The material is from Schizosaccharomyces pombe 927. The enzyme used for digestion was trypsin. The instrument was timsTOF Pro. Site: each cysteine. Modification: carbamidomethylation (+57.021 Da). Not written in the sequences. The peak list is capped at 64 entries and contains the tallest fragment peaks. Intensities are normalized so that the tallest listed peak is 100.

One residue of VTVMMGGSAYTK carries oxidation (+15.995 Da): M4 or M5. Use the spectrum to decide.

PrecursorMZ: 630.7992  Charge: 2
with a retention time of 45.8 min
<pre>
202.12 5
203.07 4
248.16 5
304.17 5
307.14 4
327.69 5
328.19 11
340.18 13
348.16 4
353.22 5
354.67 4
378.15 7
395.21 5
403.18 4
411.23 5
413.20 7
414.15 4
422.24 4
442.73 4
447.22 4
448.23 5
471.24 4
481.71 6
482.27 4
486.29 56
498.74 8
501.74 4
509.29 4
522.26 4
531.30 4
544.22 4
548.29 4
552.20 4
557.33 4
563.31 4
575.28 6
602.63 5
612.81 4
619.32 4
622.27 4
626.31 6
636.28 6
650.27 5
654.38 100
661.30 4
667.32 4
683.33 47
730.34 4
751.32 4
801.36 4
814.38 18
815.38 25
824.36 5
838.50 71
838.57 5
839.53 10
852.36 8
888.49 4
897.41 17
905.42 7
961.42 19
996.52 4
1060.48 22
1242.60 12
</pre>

The modified residue is M4: VTVM[+15.9949]MGGSAYTK. b4 at 447.22 and y8 at 814.38 will fit M4 but will not fit M5.

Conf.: 99%
Fragment ions: y2 at 248.16 | y3 at 411.23 | y6 at 626.31 | y7 at 683.33 | y8 at 814.38 | y9 at 961.42 | y10 at 1060.48 | b4 at 447.22 | y9-CH4SO at 897.41